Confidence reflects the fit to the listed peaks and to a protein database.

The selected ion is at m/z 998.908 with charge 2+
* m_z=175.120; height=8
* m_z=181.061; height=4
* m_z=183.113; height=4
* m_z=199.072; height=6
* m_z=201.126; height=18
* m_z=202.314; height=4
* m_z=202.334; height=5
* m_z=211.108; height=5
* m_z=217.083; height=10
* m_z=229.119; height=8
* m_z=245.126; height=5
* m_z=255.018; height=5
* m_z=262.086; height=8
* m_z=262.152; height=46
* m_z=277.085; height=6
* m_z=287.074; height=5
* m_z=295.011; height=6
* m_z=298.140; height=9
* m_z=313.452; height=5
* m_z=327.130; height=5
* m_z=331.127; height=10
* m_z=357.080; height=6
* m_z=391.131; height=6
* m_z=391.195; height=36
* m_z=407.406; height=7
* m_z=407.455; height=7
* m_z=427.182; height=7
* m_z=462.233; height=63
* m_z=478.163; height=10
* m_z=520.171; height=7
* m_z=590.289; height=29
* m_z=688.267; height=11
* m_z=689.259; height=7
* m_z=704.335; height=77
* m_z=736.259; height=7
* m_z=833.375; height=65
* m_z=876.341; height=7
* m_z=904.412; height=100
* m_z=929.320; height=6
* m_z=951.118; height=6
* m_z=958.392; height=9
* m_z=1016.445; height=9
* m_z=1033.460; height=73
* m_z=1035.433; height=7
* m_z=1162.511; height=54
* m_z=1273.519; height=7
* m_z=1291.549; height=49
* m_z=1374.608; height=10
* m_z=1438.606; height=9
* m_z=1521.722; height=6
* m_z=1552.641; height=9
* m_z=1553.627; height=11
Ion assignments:
y8: 904.412
y6: 704.335
y9: 1033.460
y7: 833.375
y4: 462.233
y10: 1162.511
y11: 1291.549
y2: 262.152
y3: 391.195
y5: 590.289
a2: 201.126
b6-H2O: 688.267
internal-SENM(+15.99): 478.163
internal-SEN: 331.127
internal-SE: 217.083
b3-H2O: 298.140
internal-NM(+15.99): 262.086
y1: 175.120
b2: 229.119
internal-ENM(+15.99)E: 520.171
b4-H2O: 427.182
y15-NH3++: 876.341
internal-SE-H2O: 199.072
internal-ENM(+15.99): 391.131
internal-M(+15.99)E: 277.085
y2-NH3: 245.126
b2-H2O: 211.108
Leading candidate: EVSENM(+15.99)EEEAENQAESR (confidence 99%)
Monoisotopic mass: 1995.7964 Da
Bonds covered: 12 of 16
Source protein: Nuclear autoantigenic sperm protein (NASP, P49321)
Position in protein: 754-770
Species: Homo sapiens
Residues the ladder does not order: E1-V2, S3-M6

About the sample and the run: The sample was sourced from Homo sapiens. Note that fragmentation was by HCD.